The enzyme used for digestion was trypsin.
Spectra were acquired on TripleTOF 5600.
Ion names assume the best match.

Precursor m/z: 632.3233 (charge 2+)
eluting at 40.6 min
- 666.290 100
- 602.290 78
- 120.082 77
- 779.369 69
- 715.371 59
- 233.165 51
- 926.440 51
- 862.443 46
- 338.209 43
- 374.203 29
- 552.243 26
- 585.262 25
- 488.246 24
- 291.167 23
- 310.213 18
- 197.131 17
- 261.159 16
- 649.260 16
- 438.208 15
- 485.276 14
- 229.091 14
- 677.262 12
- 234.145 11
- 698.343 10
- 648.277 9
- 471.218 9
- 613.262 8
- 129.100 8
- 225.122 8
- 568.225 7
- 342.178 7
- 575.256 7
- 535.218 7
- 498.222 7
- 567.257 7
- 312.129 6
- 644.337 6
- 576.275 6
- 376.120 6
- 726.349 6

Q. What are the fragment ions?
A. 120.082 -> imm(F), 197.131 -> a2, 225.122 -> b2, 229.091 -> int(NN), 233.165 -> int(IF-CO), 234.145 -> y2, 261.159 -> int(IF), 291.167 -> y3, 310.213 -> a3, 338.209 -> b3, 342.178 -> int(INN), 374.203 -> y4-CH4SO, 438.208 -> y4, 485.276 -> b4, 488.246 -> y5-CH4SO, 535.218 -> y5-NH3, 552.243 -> y5, 602.290 -> y6-CH4SO, 648.277 -> y6-H2O, 649.260 -> y6-NH3, 666.290 -> y6, 715.371 -> y7-CH4SO, 779.369 -> y7, 862.443 -> y8-CH4SO, 926.440 -> y8

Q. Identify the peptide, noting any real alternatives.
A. (-17.03)-QIIFINNM(+15.99)GSK
Match confidence: confident
Other contenders: -

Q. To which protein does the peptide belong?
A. Lipocalin/cytosolic fatty-acid binding domain-containing protein (LOC103347146, A0A5F9D7J5), residues 115 to 125.

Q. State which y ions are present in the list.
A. y2, y3, y4, y5, y6, y7 and y8.

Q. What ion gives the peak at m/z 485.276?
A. Peak m/z 485.276 -> b4: the first 4 residues (QIIF), charge 1+.

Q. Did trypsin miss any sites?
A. No site was missed.